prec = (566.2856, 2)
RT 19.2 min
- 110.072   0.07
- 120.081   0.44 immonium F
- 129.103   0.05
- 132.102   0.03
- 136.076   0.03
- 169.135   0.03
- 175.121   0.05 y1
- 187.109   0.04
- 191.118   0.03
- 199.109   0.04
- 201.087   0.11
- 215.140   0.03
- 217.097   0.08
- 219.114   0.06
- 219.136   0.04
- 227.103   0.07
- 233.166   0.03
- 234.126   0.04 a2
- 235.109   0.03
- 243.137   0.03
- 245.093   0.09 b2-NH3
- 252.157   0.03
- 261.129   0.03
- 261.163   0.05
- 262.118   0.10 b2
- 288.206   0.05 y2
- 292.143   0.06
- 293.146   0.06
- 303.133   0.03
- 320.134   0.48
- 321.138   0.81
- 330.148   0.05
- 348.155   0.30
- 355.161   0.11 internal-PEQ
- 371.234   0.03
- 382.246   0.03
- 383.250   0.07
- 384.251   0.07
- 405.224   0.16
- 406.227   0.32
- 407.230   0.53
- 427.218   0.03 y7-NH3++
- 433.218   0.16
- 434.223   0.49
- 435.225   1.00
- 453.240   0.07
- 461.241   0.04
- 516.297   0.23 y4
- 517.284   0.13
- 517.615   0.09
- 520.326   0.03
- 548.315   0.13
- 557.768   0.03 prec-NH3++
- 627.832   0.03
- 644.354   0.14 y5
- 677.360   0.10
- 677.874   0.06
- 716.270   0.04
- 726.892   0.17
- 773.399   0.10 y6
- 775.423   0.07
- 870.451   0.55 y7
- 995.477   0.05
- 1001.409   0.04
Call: FNPEQPMLR
Probability: 0.98
Molecular formula: C50H78N14O14S
Calculated monoisotopic mass: 1130.5543 Da
Error: +2.1 ppm
Share of listed intensity explained: 23%
Cleavages seen: 6 of 8
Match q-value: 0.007
Neutral mass: 1130.557 Da
Order not fixed by the main ion series: F1-N2, P6-M7

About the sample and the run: Sample details: organism: Desulfofundulus kuznetsovii; strain: TPOSR; material: cells; genotype: wild type; treatment: electron donor: butanol; dose: 5 mM; medium: sulfate basal medium with cobalt and vitamin B12; time: mid-exponential phase; setting: 55 °C. Digestion of the proteins employed trypsin. Mass spectrometer Orbitrap Exploris 480, fragmentation HCD.